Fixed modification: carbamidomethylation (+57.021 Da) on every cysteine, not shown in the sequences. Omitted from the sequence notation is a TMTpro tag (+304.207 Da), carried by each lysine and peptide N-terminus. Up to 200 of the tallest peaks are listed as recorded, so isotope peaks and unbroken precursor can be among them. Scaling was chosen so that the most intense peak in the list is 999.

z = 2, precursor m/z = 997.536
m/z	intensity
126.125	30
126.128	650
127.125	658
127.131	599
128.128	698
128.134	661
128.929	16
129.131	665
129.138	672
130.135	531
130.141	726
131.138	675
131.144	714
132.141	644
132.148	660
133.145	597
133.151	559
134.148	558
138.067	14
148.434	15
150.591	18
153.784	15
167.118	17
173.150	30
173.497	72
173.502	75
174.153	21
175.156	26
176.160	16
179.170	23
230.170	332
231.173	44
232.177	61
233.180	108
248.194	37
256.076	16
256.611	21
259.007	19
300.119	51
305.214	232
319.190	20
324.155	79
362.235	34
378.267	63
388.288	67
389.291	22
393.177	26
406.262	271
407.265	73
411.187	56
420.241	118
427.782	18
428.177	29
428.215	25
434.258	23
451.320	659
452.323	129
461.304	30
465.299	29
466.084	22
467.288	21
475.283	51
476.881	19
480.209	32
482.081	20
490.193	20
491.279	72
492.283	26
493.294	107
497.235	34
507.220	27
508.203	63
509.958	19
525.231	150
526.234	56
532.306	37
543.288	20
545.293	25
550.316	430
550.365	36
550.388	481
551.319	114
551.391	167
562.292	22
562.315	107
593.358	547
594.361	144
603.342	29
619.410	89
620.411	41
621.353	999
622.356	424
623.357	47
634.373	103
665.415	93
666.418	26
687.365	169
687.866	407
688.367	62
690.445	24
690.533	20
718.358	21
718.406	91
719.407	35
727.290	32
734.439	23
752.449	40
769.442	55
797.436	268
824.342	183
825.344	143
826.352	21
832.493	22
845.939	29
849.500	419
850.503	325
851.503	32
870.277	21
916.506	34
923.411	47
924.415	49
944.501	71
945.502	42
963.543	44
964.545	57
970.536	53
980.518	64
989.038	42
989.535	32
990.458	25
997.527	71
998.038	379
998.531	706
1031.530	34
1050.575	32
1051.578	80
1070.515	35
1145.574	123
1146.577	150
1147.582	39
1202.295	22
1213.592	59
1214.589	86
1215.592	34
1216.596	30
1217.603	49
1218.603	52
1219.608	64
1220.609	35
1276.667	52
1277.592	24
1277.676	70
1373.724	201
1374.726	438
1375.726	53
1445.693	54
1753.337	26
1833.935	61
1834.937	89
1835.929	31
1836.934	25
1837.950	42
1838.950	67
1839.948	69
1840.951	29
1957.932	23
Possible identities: {"TSGAPPESNPSDVK": 0.99}
Modifications: only the fixed ones; Formula: C73[13C]14H142N18[15N]4O30; Calculated monoisotopic mass: 1993.0613 Da; Matched intensity: 73%; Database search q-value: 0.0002; From protein: Neurofascin (Nfasc, P97685); Protein's organism: Rattus norvegicus; Measured neutral mass: 1993.057 Da
Ions assigned: [(451.320, "y1"), (550.388, "y2"), (665.415, "y3"), (752.449, "y4"), (849.500, "y5"), (963.543, "y6"), (1050.575, "y7"), (1276.667, "y9"), (1373.724, "y10"), (687.365, "y10^2"), (406.262, "b1"), (493.294, "b2"), (550.316, "b3"), (621.353, "b4"), (718.406, "b5"), (944.501, "b7"), (1031.530, "b8"), (1145.574, "b9"), (734.439, "y4-H2O"), (475.283, "b2-H2O"), (532.306, "b3-H2O"), (603.342, "b4-H2O"), (378.267, "a1"), (465.299, "a2"), (593.358, "a4"), (916.506, "a7"), (300.119, "internal PSD"), (324.155, "internal PPE"), (411.187, "internal PPES"), (428.177, "internal PESN"), (525.231, "internal PPESN"), (305.214, "cleaved tag"), (126.125, "reporter ion"), (126.128, "reporter ion"), (127.125, "reporter ion"), (127.131, "reporter ion"), (128.128, "reporter ion"), (128.134, "reporter ion"), (129.131, "reporter ion"), (129.138, "reporter ion"), (130.135, "reporter ion"), (130.141, "reporter ion"), (131.138, "reporter ion"), (131.144, "reporter ion"), (132.141, "reporter ion"), (132.148, "reporter ion"), (133.145, "reporter ion"), (133.151, "reporter ion"), (134.148, "reporter ion"), (407.265, "b1+i"), (452.323, "y1+i"), (526.234, "internal PPESN+i"), (551.319, "b3+i"), (551.391, "y2+i"), (594.361, "a4+i"), (622.356, "b4+i"), (623.357, "b4+2i"), (666.418, "y3+i"), (719.407, "b5+i"), (850.503, "y5+i"), (851.503, "y5+2i"), (945.502, "b7+i"), (1146.577, "b9+i"), (1147.582, "b9+2i"), (1277.676, "y9+i")]

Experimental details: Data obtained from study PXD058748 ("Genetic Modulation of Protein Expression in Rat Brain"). The origin of the sample is Rattus norvegicus. Sample details: material: whole brain. The digesting enzyme was trypsin. Acquisition: HCD on Orbitrap Fusion.